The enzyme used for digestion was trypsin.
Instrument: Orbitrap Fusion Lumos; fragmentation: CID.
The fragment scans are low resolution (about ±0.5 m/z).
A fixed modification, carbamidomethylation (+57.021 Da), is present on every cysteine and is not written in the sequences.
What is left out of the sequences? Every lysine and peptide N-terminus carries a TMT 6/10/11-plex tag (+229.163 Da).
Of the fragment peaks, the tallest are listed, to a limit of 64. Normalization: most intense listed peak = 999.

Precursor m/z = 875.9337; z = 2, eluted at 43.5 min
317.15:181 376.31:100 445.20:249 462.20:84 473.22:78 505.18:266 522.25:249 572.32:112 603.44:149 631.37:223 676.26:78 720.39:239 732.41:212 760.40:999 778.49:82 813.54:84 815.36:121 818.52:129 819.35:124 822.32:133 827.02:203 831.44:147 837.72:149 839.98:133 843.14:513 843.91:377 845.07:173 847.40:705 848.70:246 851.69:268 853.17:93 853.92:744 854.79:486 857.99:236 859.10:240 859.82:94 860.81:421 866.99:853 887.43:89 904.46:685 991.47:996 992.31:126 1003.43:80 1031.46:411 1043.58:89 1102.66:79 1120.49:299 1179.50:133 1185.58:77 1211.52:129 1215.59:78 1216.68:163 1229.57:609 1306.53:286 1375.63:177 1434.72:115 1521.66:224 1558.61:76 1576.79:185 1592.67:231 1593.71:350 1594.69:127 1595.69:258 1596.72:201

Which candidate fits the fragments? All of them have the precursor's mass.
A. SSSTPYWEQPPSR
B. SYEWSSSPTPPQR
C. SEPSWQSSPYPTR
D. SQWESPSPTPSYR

SQWESPSPTPSYR, listed as D. Matching the b and y ions to the spectrum gives 3 for A, 3 for B, 6 for C and 15 for D.

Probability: 99%
Ion assignments: 760.40 [b4], 991.47 [y9], 866.99 [precursor-18^2], 847.40 [b5], 904.46 [y8], 1229.57 [b9], 1031.46 [b7], 1120.49 [y10], 1306.53 [y11], 505.18 [y4-17], 522.25 [y4], 445.20 [b2], 720.39 [y6], 631.37 [b3], 732.41 [a4], 1576.79 [b12], 317.15 [b1], 603.44 [a3], 1211.52 [b9-18], 992.31 [y9 iso1], 1434.72 [y12], 887.43 [y8-17], 1003.43 [a7], 1102.66 [y10-18], 1558.61 [b12-18]